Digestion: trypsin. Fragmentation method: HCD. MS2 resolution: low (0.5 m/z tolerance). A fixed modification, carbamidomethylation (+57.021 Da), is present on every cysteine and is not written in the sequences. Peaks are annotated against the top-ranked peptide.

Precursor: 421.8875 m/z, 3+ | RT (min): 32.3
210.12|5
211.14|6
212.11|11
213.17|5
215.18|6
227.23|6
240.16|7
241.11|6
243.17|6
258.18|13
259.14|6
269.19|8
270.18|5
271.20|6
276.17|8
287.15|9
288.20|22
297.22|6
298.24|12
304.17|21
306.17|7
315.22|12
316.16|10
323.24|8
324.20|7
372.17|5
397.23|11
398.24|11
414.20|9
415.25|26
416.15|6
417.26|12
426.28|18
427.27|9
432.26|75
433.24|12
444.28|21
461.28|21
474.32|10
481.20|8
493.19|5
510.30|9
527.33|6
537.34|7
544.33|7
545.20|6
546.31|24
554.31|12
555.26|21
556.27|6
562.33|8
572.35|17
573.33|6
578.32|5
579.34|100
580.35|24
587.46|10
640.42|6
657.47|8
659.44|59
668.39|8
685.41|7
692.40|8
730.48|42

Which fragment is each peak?
304.17,y2+
432.26,y3+
579.34,y4+
692.40,y5+
315.22,b2+
444.28,b3+
572.35,b4+
685.41,b5+
414.20,y3-H2O+
415.25,y3-NH3+
562.33,y4-NH3+
297.22,b2-H2O+
298.24,b2-NH3+
426.28,b3-H2O+
554.31,b4-H2O+
416.15,y3-NH3+ isotope
433.24,y3+ isotope
573.33,b4+ isotope
580.35,y4+ isotope

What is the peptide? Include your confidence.
KWEQIFQER [secure, 99%]

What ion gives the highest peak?
The identity of the m/z 579.34 peak is y4+: the last 4 residues (FQER), charge 1+.